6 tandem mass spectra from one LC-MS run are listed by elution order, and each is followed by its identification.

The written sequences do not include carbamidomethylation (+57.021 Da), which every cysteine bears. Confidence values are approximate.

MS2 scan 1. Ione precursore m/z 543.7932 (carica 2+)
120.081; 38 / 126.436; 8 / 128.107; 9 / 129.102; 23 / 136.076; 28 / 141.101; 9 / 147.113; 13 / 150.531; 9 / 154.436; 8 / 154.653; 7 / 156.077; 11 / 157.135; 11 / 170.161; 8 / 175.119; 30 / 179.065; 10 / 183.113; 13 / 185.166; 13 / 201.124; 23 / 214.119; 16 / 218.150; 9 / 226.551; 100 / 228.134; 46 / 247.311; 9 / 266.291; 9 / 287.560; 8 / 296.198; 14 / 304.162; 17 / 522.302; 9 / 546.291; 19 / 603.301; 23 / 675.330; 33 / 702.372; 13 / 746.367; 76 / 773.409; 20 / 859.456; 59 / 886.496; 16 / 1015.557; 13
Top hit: AGVLAELEER (very high)
Mass error: +0.1 ppm
Bonds covered: 7 of 9
Ions assigned:
m/z 746.367: y6
m/z 859.456: y7
m/z 228.134: b3
m/z 675.330: y5
m/z 175.119: y1
m/z 546.291: y4
m/z 304.162: y2
m/z 1015.557: y9
Looks chimeric with: VTLAVWQGGR (2+, m/z 543.81): b2 201.124, y5 603.301, y6 702.372, y7 773.409, y8 886.496

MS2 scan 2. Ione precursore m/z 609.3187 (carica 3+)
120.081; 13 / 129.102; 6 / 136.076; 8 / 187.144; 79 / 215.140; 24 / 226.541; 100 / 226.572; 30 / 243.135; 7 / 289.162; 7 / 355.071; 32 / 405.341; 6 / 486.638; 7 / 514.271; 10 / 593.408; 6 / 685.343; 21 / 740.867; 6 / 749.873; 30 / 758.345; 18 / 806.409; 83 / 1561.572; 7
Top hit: TILENLDRIPNEENR (high)
Mass error: +0.7 ppm
Bonds covered: 6 of 14
Ions assigned:
m/z 806.409: y13^2
m/z 187.144: a2
m/z 749.873: y12^2
m/z 215.140: b2
m/z 685.343: y11^2
m/z 758.345: y6
m/z 514.271: y8^2
m/z 289.162: y2
m/z 243.135: LE internal
m/z 740.867: y12-H2O^2

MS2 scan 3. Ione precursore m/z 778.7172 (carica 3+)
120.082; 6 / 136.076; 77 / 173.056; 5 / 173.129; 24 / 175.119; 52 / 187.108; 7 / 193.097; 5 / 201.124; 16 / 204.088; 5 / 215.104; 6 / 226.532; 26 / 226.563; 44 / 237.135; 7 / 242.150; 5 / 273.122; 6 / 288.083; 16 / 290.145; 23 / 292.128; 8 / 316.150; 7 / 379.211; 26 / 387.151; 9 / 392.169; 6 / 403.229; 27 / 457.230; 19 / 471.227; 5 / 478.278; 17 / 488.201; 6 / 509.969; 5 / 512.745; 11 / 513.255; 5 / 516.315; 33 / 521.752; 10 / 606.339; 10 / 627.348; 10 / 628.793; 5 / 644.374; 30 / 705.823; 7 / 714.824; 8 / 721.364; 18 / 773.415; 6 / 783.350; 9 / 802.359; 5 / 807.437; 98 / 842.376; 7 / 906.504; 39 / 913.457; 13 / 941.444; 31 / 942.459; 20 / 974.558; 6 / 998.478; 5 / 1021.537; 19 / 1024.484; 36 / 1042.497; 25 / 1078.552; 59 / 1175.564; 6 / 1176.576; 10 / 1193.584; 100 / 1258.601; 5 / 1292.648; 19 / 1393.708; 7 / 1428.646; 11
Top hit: LQHVGADGYTVDGDVYQLIDR (very high)
Mass error: +0.4 ppm
Bonds covered: 17 of 20
Ions assigned:
m/z 1193.584: y10
m/z 807.437: y6
m/z 136.076: imm. Y
m/z 1078.552: y9
m/z 175.119: y1
m/z 906.504: y7
m/z 1024.484: b10-H2O
m/z 516.315: y4
m/z 941.444: b9
m/z 644.374: y5
m/z 403.229: y3
m/z 379.211: b3
m/z 1042.497: b10
m/z 173.129: TV-CO internal
m/z 290.145: y2
m/z 1021.537: y8
m/z 1292.648: y11
m/z 721.364: b7
m/z 478.278: b4
m/z 201.124: TV internal
m/z 288.083: DGD internal
m/z 913.457: a9
m/z 1428.646: b14
m/z 512.745: b10-H2O^2
m/z 627.348: y5-NH3
m/z 521.752: b10^2
m/z 606.339: b6
m/z 387.151: VDGD internal
m/z 292.128: YQ internal
m/z 714.824: b14^2
m/z 1393.708: y12
m/z 237.135: HV internal
m/z 705.823: b14-H2O^2
m/z 187.108: VD-CO internal
m/z 316.150: TVD internal
m/z 1175.564: y10-H2O
m/z 273.122: y2-NH3
m/z 215.104: VD internal
m/z 242.150: b2
m/z 173.056: DG internal
m/z 628.793: b12^2
m/z 471.227: b9^2

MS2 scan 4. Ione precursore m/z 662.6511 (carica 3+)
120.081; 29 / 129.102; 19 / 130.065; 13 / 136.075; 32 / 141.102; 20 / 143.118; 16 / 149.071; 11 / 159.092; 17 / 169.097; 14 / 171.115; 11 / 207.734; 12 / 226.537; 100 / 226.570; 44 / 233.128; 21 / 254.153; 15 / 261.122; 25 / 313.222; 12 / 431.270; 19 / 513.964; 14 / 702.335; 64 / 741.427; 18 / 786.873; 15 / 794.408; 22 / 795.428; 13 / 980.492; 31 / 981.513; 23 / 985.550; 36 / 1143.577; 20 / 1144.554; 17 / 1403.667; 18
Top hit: EGIDPAPYYWFTDQRK (high)
Mass error: -0.2 ppm
Bonds covered: 4 of 15
Ions assigned:
m/z 702.335: y10^2
m/z 136.075: imm. Y
m/z 980.492: y7
m/z 120.081: imm. F
m/z 794.408: y6
m/z 129.102: y1-H2O
m/z 431.270: y3
m/z 1403.667: y10
m/z 159.092: imm. W

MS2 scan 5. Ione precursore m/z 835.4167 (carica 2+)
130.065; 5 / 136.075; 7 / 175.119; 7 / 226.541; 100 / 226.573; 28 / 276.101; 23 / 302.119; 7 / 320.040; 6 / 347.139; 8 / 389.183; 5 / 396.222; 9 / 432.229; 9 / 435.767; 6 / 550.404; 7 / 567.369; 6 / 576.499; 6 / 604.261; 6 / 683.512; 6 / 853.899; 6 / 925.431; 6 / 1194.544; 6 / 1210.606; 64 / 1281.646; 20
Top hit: AGM[Oxidation]IAPDDITFAYLR (high)
Mass error: +0.4 ppm
Bonds covered: 4 of 14
Ions assigned:
m/z 1210.606: y10
m/z 276.101: b3
m/z 1281.646: y11
m/z 396.222: b5-CH4SO
m/z 136.075: imm. Y
m/z 175.119: y1
m/z 389.183: b4

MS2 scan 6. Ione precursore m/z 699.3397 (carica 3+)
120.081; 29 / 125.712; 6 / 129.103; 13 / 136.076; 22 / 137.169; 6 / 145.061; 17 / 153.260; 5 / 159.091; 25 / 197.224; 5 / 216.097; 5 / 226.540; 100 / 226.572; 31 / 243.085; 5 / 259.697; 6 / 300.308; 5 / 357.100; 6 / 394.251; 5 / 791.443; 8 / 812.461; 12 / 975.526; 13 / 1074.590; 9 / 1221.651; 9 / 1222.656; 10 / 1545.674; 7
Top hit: SGAWDDSGVFVYSTLNHIK (high)
Mass error: -1.8 ppm
Bonds covered: 6 of 18
Ions assigned:
m/z 120.081: imm. F
m/z 159.091: imm. W
m/z 136.076: imm. Y
m/z 145.061: b2
m/z 129.103: y1-H2O
m/z 975.526: y8
m/z 812.461: y7
m/z 1222.656: y10 13C
m/z 1074.590: y9
m/z 1221.651: y10
m/z 216.097: b3

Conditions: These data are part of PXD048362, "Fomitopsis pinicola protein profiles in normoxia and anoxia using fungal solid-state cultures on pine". Sample from Fomitopsis pinicola. Digest: trypsin. Recorded on Orbitrap Exploris 480.